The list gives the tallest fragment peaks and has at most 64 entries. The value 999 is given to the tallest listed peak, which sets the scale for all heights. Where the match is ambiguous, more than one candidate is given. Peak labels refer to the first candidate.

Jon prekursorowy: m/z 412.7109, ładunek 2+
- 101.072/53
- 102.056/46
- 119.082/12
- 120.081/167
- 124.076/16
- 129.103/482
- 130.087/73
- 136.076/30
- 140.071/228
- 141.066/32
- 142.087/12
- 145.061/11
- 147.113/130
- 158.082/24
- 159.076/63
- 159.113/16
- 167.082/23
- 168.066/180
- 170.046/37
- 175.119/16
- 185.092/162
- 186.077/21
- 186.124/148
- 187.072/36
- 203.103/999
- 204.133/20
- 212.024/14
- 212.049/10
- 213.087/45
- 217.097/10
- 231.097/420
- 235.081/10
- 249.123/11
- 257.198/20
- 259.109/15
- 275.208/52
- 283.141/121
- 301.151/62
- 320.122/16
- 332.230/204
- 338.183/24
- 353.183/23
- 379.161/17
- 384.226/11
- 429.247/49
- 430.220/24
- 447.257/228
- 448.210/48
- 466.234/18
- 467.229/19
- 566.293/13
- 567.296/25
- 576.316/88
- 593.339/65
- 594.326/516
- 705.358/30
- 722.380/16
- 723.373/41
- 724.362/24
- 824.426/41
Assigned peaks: 102.056 (Imm-E) | 120.081 (Imm-F) | 129.103 (y1-H2O) | 130.087 (y1-NH3) | 147.113 (y1) | 186.124 (int. GK) | 203.103 (a2) | 213.087 (b2-H2O) | 231.097 (b2) | 257.198 (y2-H2O) | 275.208 (y2) | 301.151 (int. N(deam)GK) | 332.230 (y3) | 353.183 (y6-H2O²⁺) | 429.247 (y4-H2O) | 447.257 (y4) | 594.326 (y5) | 705.358 (y6-H2O) | 723.373 (y6)
Peptide: TEFN(deam)GKK 99%
Calculated mass: 823.4076 Da
Precursor mass error: -0.4 ppm
Explained intensity: 70%
Cleavages seen: 6 of 6
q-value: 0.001
Stretches of unproven order: none

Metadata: The sample under study is from Bacillus subtilis subsp. subtilis str. 168. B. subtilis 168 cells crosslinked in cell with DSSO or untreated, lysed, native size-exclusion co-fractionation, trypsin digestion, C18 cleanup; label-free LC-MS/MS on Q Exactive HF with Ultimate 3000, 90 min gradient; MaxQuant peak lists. Recorded for this sample: strain: 168. Protease for the digest: trypsin.